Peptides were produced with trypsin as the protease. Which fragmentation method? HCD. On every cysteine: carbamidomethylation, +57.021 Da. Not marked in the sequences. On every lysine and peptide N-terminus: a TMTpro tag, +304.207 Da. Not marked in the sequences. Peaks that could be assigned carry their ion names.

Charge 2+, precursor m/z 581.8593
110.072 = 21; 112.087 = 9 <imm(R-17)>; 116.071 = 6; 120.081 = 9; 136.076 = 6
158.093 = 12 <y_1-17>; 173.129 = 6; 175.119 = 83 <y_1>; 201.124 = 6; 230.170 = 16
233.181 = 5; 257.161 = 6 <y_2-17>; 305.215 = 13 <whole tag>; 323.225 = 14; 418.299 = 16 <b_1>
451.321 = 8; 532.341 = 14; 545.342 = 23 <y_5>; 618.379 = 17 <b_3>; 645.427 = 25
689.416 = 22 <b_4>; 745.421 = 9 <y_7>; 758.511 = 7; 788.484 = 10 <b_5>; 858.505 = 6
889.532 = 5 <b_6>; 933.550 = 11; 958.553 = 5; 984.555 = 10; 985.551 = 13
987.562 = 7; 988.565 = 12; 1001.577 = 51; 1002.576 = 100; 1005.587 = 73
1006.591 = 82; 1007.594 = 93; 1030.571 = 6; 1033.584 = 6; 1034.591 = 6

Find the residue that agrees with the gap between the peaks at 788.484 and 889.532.
Gap of 101.048 observed, consistent with residue mass 101.048 for threonine (T).

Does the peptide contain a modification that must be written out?
No, none.

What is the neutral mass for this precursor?
M = (m/z − 1.00728) × 2 = 1161.704 Da.

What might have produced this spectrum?
LAEAVTVR - confident, 99%

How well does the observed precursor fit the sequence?
The calculated m/z equals 581.8594; accordingly, the error equals -0.1 ppm.

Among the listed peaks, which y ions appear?
y1, y5 and y7.

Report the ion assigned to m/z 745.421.
The ion at m/z 745.421 is y_7, corresponding to the last 7 residues (AEAVTVR), charge 1+.